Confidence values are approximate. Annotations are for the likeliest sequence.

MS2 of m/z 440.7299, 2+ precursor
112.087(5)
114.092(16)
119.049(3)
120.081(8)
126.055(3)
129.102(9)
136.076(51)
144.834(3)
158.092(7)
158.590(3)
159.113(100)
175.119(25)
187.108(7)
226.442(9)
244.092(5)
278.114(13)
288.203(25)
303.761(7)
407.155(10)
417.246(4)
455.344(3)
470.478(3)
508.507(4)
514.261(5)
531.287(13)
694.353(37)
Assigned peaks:
175.119 y1
288.203 y2
417.246 y3
531.287 y4
694.353 y5
187.108 b2
158.092 y1-NH3
514.261 y4-NH3
159.113 a2
244.092 int NE
278.114 int YN
407.155 int YNE
112.087 imm. R-NH3
136.076 imm. Y
Proposed sequence: SVYNELR
Probability: 99%
Other possibilities: none close
Modified residues: none | Monoisotopic mass: 879.4450 Da | Matched intensity: 81% | Bond coverage: 5 of 6 | Neutral mass: 879.445 Da | Residues the ladder does not order: S1-V2

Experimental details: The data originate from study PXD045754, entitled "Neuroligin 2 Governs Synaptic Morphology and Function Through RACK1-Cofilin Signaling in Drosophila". Origin (species): Drosophila melanogaster. Sample details: extract: affinity pull-down. Peptides were generated by digestion with trypsin. Run on Q Exactive, fragmented with HCD.